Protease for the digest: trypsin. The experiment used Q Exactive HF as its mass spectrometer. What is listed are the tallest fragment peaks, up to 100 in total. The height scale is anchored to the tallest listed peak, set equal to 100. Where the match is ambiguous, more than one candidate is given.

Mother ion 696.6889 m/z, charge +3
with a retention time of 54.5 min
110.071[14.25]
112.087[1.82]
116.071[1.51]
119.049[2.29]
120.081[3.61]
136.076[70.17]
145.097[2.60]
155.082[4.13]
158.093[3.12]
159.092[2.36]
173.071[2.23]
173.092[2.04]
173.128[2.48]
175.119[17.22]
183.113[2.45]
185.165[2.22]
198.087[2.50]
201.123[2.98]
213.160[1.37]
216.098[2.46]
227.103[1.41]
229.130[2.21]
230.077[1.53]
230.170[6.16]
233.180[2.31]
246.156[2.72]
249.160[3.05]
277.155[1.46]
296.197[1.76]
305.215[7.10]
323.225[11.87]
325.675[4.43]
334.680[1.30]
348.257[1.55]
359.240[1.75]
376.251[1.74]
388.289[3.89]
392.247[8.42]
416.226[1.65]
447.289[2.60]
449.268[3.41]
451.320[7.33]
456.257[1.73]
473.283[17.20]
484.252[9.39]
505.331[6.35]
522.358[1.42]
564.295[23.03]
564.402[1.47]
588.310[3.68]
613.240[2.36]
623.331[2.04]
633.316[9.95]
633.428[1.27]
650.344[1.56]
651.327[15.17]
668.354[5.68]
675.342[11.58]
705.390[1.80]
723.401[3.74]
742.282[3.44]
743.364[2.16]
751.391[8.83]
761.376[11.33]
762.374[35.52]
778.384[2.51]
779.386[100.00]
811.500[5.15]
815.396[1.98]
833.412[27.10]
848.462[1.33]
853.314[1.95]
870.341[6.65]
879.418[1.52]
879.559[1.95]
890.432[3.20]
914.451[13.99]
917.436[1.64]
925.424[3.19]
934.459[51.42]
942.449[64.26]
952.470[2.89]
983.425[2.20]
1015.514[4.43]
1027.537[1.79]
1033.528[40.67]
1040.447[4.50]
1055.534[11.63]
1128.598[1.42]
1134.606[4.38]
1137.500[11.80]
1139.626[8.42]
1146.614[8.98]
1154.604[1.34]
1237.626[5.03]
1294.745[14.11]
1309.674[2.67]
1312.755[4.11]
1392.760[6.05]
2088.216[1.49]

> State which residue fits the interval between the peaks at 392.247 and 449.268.
The gap is 57.021, which matches glycine (G), residue mass 57.021.

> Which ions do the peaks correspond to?
y1 +R 175.12; y2 +A 246.16; y3 +L 359.24; y4 +N 473.28; y5 +D 588.31; y6 +S 675.34; y7 +S 762.37; y8 +A 833.41; y9 +T 934.46; y10 +V 1033.53; y11 +I 1146.61; y12 +Y 1309.67; b1 +[TMTpro]-S 392.25; b2 +G 449.27; b3 +D 564.30; b4 +S 651.33; b5 +Q 779.39; b6 +Y 942.45; b7 +I 1055.53; b8 +V 1154.60; y1-NH3 158.09; y2-NH3 229.13; y4-NH3 456.26; y8-H2O 815.40; y9-NH3 917.44; y10-H2O 1015.51; y11-H2O 1128.60; b4-H2O 633.32; b5-H2O 761.38; b6-NH3 925.42; a4 623.33; a5 751.39; a6 914.45; a7 1027.54; internal-TA-CO 145.10; internal-TA-H2O 155.08; internal-TA 173.09; internal-VT-CO 173.13; internal-VT-H2O 183.11; internal-IV-CO 185.17; internal-SQ-H2O 198.09; internal-VT 201.12; internal-IV 213.16; internal-SQ 216.10; internal-DN 230.08; internal-YI-CO 249.16; internal-YI 277.16; R-NH3 immonium 112.09; Y immonium 136.08; intact tag 305.22

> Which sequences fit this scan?
1) [TMTpro]-SGDSQYIVTASSDNLAR	confident, 99%

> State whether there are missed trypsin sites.
There are none.

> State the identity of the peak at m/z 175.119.
Identity of m/z 175.119: y1 - the last residue (R), charge 1+.